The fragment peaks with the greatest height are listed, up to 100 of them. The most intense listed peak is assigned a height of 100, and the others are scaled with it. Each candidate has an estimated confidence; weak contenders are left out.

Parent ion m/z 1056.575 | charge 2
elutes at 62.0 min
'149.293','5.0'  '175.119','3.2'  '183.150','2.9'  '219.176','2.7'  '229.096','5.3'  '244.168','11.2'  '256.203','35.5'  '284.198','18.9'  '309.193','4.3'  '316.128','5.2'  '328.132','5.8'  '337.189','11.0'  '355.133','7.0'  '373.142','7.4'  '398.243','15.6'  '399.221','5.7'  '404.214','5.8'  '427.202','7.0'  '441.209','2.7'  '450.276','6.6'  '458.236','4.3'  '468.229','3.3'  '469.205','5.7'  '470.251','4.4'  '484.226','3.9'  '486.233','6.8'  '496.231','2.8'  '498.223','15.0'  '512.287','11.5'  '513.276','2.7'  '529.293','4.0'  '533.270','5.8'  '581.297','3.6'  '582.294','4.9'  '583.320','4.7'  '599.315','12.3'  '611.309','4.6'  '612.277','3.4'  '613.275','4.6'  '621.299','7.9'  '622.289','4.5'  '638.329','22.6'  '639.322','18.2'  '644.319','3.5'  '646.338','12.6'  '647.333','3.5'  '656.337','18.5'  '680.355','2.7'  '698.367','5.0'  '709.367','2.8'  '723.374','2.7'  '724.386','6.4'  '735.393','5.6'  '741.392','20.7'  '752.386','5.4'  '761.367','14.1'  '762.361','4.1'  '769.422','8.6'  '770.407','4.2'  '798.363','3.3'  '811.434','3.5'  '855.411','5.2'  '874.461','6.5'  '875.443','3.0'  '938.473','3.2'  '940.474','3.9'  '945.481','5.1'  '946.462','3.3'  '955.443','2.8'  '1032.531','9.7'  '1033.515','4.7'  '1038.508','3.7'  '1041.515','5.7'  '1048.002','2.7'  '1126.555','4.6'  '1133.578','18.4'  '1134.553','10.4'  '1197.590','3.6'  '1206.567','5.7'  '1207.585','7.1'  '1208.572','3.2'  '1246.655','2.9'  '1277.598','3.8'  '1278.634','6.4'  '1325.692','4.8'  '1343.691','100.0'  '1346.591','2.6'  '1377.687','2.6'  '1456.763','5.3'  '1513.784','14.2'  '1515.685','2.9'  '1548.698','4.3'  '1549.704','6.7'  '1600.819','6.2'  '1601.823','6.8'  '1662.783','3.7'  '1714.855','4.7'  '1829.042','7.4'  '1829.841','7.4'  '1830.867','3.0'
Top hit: (cam)-ILNNSGLPITSAIDLEDAAK (moderate)
Neutral mass: 2111.135 Da
Annotated peaks: 404.21 y4; 646.34 y6; 761.37 y7; 874.46 y8; 945.48 y9; 1032.53 y10; 1133.58 y11; 1246.66 y12; 1343.69 y13; 1456.76 y14; 1513.78 y15; 1600.82 y16; 1714.86 y17; 284.20 b2; 398.24 b3; 512.29 b4; 599.32 b5; 656.34 b6; 769.42 b7; 1325.69 y13-H2O; 581.30 b5-H2O; 582.29 b5-NH3; 638.33 b6-H2O; 639.32 b6-NH3; 752.39 b7-NH3; 256.20 a2; 229.10 internal NN; 316.13 internal NNS; 399.22 internal PITS; 1601.82 y16 isotope

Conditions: Sampled organism(s): Homo sapiens. Enzyme used for proteolysis: trypsin. MS2 spectra: HCD, acquired on Q Exactive HF.